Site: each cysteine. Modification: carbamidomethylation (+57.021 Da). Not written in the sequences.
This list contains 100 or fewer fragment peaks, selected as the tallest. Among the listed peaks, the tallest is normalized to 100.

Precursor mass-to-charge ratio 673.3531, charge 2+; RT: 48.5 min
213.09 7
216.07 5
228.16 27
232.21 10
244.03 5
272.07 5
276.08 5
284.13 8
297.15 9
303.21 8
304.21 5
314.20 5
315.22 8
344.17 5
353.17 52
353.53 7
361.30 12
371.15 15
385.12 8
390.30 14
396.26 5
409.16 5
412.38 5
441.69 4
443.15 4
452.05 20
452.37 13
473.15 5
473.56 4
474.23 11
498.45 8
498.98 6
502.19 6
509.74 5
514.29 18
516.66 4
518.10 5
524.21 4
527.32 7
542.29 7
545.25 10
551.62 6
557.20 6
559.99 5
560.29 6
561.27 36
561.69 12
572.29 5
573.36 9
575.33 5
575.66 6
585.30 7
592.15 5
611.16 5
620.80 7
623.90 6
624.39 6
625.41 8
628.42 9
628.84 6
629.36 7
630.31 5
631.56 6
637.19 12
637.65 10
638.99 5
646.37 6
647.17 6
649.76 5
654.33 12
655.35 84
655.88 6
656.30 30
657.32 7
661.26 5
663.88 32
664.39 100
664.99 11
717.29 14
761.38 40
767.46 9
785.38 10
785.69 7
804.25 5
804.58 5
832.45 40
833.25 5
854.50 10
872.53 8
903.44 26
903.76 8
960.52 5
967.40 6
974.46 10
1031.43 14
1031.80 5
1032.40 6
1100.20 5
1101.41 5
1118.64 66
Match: VQSQAASLSIEGR (0.99)
Mods: none
Chemical formula: C55H96N18O21
Calculated mass: 1344.6997 Da
Share of listed intensity explained: 42%
Backbone bonds with an ion: 9 of 12
Neutral mass: 1344.692 Da
Ion assignments: 232.21 y2 | 361.30 y3 | 474.23 y4 | 561.27 y5 | 761.38 y7 | 832.45 y8 | 903.44 y9 | 452.37 y9^2 | 1031.43 y10 | 1118.64 y11 | 228.16 b2 | 315.22 b3 | 443.15 b4 | 514.29 b5 | 585.30 b6 | 785.38 b8 | 872.53 b9 | 344.17 y3-NH3 | 297.15 b3-H2O | 654.33 b7-H2O | 767.46 b8-H2O | 854.50 b9-H2O | 664.39 p-H2O^2 | 833.25 y8 iso1

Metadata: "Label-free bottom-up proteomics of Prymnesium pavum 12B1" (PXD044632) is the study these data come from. The sample comes from Prymnesium parvum. Proteins were proteolysed with trypsin. Instrument: Orbitrap Fusion; fragmentation: CID. Expect fragment mass errors of up to 0.5 m/z.